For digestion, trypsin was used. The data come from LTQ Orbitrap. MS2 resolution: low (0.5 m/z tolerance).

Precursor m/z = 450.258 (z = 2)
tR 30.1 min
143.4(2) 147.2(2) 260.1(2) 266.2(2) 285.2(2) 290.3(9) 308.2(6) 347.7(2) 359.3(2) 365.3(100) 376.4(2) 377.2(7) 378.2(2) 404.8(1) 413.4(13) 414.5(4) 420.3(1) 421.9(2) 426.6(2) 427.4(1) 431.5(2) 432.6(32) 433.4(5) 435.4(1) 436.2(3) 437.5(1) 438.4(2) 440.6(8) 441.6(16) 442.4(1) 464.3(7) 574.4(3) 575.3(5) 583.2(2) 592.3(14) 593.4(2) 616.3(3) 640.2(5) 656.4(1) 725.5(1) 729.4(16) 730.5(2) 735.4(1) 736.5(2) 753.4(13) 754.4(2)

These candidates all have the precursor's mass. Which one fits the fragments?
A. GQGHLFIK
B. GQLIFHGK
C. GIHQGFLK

Candidate C. Counting the matched b and y ions gives 6 for A, 4 for B and 12 for C.

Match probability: 0.99
Matched peaks: 365.3 (y6++); 729.4 (y6); 592.3 (y5); 753.4 (b7); 290.3 (b3-H2O); 377.2 (b7++); 464.3 (y4); 308.2 (b3); 640.2 (b6); 575.3 (y5-NH3); 436.2 (b4); 574.4 (y5-H2O); 147.2 (y1); 421.9 (y7++); 730.5 (y6 isotope); 754.4 (b7 isotope); 593.4 (y5 isotope)